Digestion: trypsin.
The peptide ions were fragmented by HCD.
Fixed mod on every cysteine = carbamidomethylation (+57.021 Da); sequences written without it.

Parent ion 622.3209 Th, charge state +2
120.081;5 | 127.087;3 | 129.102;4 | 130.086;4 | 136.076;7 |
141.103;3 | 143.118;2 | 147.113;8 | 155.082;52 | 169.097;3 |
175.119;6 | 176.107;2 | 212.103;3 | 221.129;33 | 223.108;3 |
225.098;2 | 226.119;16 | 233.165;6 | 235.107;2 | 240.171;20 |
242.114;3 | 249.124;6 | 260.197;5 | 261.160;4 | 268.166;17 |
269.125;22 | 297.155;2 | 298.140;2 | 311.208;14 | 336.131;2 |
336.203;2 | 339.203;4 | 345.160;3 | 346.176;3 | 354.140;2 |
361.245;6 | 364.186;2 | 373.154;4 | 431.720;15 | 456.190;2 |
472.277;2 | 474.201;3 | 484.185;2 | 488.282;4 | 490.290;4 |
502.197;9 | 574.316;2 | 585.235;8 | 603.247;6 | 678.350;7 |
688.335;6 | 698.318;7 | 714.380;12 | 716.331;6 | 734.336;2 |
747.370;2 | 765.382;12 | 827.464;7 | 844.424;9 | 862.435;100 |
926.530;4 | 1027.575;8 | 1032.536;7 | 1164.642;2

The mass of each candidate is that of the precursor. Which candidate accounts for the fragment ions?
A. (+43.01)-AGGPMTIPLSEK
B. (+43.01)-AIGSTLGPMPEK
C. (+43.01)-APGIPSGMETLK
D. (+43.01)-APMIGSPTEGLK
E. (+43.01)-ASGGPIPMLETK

The answer is C, (+43.01)-APGIPSGMETLK. The b and y ions that match come to 1 for A, 1 for B, 11 for C, 4 for D and 2 for E.

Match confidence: 0.99
Ion assignments: 129.102 (y1-H2O); 130.086 (y1-NH3); 147.113 (y1); 212.103 (b2); 242.114 (PSG internal); 260.197 (y2); 268.166 (PGI internal); 269.125 (b3); 361.245 (y3); 373.154 (PSGM internal); 431.720 (y8^2); 472.277 (y4-H2O); 490.290 (y4); 502.197 (PSGME internal); 603.247 (PSGMET internal); 678.350 (y6); 747.370 (y7-H2O); 765.382 (y7); 844.424 (y8-H2O); 862.435 (y8); 1032.536 (y10)